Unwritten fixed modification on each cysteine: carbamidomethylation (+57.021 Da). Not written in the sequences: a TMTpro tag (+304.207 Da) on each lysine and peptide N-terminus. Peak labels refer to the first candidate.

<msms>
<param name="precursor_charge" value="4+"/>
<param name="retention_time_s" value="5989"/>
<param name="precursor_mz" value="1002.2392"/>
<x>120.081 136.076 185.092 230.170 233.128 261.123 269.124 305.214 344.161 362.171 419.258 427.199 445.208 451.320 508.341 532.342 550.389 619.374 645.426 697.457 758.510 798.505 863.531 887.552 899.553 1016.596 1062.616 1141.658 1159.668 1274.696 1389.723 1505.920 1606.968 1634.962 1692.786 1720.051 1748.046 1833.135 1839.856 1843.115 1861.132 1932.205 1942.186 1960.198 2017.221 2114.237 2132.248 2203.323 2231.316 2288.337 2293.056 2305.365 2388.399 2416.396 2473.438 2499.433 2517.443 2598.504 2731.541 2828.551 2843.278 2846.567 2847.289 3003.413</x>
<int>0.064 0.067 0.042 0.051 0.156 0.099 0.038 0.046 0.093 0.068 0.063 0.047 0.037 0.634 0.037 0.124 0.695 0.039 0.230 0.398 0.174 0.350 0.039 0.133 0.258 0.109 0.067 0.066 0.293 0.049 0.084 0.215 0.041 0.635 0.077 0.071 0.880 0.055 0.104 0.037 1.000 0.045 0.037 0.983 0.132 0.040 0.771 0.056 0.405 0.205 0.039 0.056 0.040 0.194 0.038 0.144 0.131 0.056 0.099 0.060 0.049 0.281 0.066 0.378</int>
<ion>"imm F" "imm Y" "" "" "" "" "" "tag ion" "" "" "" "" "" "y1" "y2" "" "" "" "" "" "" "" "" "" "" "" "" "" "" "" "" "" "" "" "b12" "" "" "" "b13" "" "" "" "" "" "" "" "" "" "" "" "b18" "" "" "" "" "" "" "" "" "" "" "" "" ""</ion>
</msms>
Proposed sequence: DEDAENLGHFIM[+15.9949]FPANGNIDLMYFPYYGK
P(correct): 60%
Other candidates: GIPDSLCGYWDLNSAHRDCSVCLM[+15.9949]LASRK (5%); other (35%)
The fragments do not clearly separate these candidates.
Looks chimeric with: NIILEEGKEILVGDVGQTVDDPYTTFVK (4+, m/z 1002.06): b2 532.34, y2 550.39, b3 645.43, y3 697.46, b4 758.51, y4 798.51, b5 887.55, y5 899.55, b6 1016.60, y6 1062.62, y7 1159.67, y8 1274.70, y9 1389.72, b8 1505.92, b9 1634.96, b10 1748.05, b11 1861.13, b12 1960.20, b13 2017.22, b14 2132.25, b15 2231.32, b16 2288.34, b17 2416.40, b18 2517.44, b20 2731.54, b21 2846.57

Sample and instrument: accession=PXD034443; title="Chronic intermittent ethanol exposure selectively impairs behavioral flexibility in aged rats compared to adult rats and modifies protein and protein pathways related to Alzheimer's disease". Organism(s): Rattus norvegicus. Conditions of this sample: material: hippocampus; time: aged (70 weeks old at start); tmt mix: ethanol gavage and water gavage rats; fraction: 4. Peptides were generated by digestion with trypsin. Instrument for these spectra: Q Exactive HF.